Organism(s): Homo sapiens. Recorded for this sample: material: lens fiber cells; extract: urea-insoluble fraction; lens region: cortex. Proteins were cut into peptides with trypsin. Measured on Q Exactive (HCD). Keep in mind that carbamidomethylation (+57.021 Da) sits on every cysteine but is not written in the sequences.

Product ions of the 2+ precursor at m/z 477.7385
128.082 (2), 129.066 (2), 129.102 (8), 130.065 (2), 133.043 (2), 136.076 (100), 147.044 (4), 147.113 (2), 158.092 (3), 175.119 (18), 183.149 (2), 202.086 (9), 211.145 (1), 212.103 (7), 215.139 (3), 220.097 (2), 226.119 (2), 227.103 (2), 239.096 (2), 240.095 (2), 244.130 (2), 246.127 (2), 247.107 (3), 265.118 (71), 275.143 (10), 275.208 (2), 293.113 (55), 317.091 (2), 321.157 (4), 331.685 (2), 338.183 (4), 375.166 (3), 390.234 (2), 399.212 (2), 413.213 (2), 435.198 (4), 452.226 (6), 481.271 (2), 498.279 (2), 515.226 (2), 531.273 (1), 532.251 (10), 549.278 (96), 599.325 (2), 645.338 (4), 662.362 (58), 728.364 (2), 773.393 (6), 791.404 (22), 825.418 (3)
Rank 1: YELPNYR (prob. 99%)
Elemental formula: C44H63N11O13 | Monoisotopic mass: 953.4607 Da | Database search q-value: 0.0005 | Measured neutral mass: 953.462 Da | Peptide ends: one end was not made by the enzyme | Order not shown by the fragments: none
Ions assigned:
- 175.119: y1 +R
- 338.183: y2 +Y
- 452.226: y3 +N
- 549.278: y4 +P
- 275.143: y4++
- 662.362: y5 +L
- 331.685: y5++
- 791.404: y6 +E
- 293.113: b2 +YE
- 158.092: y1-NH3
- 321.157: y2-NH3
- 435.198: y3-NH3
- 532.251: y4-NH3
- 645.338: y5-NH3
- 773.393: y6-H2O
- 265.118: a2
- 183.149: internal LP-CO
- 211.145: internal LP
- 212.103: internal PN
- 375.166: internal PNY
- 136.076: Y immonium